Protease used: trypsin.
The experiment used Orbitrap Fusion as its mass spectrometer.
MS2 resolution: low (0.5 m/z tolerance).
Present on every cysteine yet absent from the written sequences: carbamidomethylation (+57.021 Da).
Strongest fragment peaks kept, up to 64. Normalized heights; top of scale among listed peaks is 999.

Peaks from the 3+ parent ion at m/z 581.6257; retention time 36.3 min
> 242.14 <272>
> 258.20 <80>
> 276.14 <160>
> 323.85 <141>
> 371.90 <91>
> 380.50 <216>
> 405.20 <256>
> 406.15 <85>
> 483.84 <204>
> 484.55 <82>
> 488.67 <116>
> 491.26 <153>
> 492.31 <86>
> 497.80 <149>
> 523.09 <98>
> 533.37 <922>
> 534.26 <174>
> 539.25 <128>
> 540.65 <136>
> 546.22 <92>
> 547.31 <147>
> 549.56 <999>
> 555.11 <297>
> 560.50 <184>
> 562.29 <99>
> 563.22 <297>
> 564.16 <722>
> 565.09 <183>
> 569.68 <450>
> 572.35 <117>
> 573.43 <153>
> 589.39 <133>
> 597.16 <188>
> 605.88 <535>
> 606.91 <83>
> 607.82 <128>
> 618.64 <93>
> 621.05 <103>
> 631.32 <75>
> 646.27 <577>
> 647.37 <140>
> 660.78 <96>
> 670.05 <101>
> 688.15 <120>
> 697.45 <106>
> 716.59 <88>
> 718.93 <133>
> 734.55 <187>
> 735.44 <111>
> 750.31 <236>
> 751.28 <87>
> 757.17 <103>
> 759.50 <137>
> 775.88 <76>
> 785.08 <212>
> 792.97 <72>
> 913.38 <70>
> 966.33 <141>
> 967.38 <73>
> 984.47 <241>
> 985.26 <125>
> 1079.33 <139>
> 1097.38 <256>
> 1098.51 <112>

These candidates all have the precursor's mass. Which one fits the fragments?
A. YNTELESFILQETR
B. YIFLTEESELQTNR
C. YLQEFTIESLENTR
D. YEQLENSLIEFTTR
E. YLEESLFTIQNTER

It's A: YNTELESFILQETR. Matched ions (b and y): 13 for A, 4 for B, 5 for C, 5 for D and 6 for E.

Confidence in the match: near certain
Fragment matches: b9^2 at 549.56, y4 at 533.37, y5 at 646.27, b10^2 at 605.88, y3 at 405.20, b8 at 984.47, b6 at 750.31, b13^2 at 785.08, b8-18^2 at 483.84, b12^2 at 734.55, y4+i at 534.26, y2 at 276.14, y5^2 at 323.85, y5+i at 647.37, y6 at 759.50, b11^2 at 670.05, y9^2 at 562.29, b11-18^2 at 660.78, y10^2 at 618.64, b6+i at 751.28, y3+i at 406.15, y2-18 at 258.20, b13-18^2 at 775.88